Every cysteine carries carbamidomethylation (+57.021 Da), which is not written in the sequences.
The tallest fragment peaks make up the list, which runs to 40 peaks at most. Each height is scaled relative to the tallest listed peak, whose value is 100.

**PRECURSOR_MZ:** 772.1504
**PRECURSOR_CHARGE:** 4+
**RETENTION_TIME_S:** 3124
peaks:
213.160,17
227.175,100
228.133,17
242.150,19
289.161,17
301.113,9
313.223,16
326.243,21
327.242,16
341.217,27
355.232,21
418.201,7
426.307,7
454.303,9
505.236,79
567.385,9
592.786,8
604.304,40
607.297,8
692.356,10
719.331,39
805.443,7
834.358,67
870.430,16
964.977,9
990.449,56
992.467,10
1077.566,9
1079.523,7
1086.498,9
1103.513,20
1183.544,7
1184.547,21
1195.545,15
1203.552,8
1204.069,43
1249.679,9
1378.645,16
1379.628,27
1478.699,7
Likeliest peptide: LLVAGLIPHGADWHQVSSTLGVDDVSENR
Confidence: confident
Mods: none; Chemical formula: C135H213N39O44; Theoretical neutral mass: 3084.5629 Da; Mass error: +3.1 ppm; Intensity explained: 68%; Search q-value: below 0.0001; Source protein: Uncharacterized protein (RAM_45390, A0A9R0P731); Measured neutral mass: 3084.572 Da; Residues whose order the peaks leave open: A4-G5, P8-H9, G10-V16, S17-L20, G21-V22, N28-R29
What each peak is: {"internal LV": 213.16, "b2": 227.18, "internal QV": 228.13, "internal AGL": 242.15, "y2": 289.16, "b3": 326.24, "internal LVAG": 341.22, "internal AGLI": 355.23, "y3": 418.20, "a5": 426.31, "b5": 454.30, "y4": 505.24, "b6": 567.39, "y5": 604.30, "y6": 719.33, "y7": 834.36, "y9": 990.45, "y20²⁺": 1086.50, "y22²⁺": 1203.55, "y13": 1378.65}

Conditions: Sample: Amycolatopsis mediterranei S699. Sample conditions: material: cells. Digestion enzyme: trypsin. Which instrument? Q Exactive.